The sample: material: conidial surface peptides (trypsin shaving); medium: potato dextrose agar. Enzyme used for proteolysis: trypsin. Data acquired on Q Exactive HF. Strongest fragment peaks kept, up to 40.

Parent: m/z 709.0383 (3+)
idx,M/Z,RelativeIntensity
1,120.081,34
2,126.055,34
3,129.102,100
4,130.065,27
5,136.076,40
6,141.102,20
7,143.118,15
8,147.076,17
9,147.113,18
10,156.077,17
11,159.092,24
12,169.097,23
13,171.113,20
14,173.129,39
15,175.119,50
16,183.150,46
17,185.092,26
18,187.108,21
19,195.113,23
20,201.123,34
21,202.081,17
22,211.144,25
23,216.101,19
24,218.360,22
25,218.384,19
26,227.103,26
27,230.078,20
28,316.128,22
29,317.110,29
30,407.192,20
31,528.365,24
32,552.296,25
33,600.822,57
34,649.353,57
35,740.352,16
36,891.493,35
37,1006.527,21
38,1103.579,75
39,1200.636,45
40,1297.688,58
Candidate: ISNDTSPIPPPDFSEKPKR
Certainty: very likely
Lower-ranked matches: none
PTMs: none
Theoretical neutral mass: 2124.0851 Da
Mass error: +3.7 ppm
Explained intensity: 60%
Order taken from the database: I1-S2, N3-I8, F13-E15, K16-K18
Fragment annotation: 1103.58 -> y9, 1297.69 -> y11, 649.35 -> y11++, 600.82 -> y10++, 175.12 -> y1, 183.15 -> int(PI-CO), 1200.64 -> y10, 173.13 -> a2, 891.49 -> y7, 120.08 -> immonium F, 201.12 -> b2, 317.11 -> int(SND), 185.09 -> int(SP), 211.14 -> int(PI), 552.30 -> y9++, 528.37 -> y4, 195.11 -> int(PP), 1006.53 -> y8, 230.08 -> int(ND), 407.19 -> int(PPPD), 202.08 -> int(SN)